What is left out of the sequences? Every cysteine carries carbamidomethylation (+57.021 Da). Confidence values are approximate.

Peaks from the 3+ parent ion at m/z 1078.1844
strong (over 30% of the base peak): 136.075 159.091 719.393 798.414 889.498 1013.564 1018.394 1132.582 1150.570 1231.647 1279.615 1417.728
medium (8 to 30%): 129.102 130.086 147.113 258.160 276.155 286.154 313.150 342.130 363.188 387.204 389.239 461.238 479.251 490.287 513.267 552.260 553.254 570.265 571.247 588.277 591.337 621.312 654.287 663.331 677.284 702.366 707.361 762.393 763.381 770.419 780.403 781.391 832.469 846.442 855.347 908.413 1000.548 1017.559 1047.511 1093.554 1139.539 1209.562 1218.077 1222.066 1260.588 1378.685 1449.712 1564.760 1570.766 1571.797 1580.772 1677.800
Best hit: WVTSNPLPEDPSQSNYWVDQGIQTTIEK
Conf.: 0.99
Modified residues: none | Molecular formula: C144H214N36O49 | Matched intensity: 59% | Bond coverage: 17 of 27 | Measured neutral mass: 3231.531 Da | Order not fixed by the main ion series: W1-V2, S4-N5, P6-L7, P8-D10, P11-Y16
Annotation:
1132.58,y10
1231.65,y11
159.09,immonium W
889.50,y8
798.41,b7
1417.73,y12
719.39,y6
136.08,immonium Y
147.11,y1
1218.08,y21^2+
591.34,y5
286.15,b2
1017.56,y9
781.39,b7-17
276.16,y2
570.27,b5-18
258.16,a2
588.28,b5
780.40,b7-18
389.24,y3
387.20,b3
490.29,y4
1047.51,y18^2+
342.13,int(PED)
1139.54,b10
770.42,a7
130.09,y1-17
677.28,int(PSQSNY)
571.25,b5-17
313.15,int(PSQ)
1209.56,y21-17^2+
832.47,y7
1677.80,y14-17
129.10,y1-18
702.37,y6-17
Probably mixed in: LTYTLDAVEGPFSVGTDGSVK (2+), giving b4 479.25, y7 663.33, b6 707.36, y8 762.39, y11 1093.55, y12 1150.57, y13 1279.62, y14 1378.69, y15 1449.71

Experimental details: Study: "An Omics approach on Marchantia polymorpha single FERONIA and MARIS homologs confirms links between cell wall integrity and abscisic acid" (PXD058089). Taxon: Marchantia polymorpha. Recorded for this sample: run type: fraction series; material: thallus with rhizoids; pooled conditions: Tak-1, Tak-2, Mpfer-1, Mpmri-1; extract: strong cation exchange fractionation; fraction: SCX fraction 5. The protease used was trypsin. Tandem mass spectra were obtained on Q Exactive Plus by means of HCD fragmentation.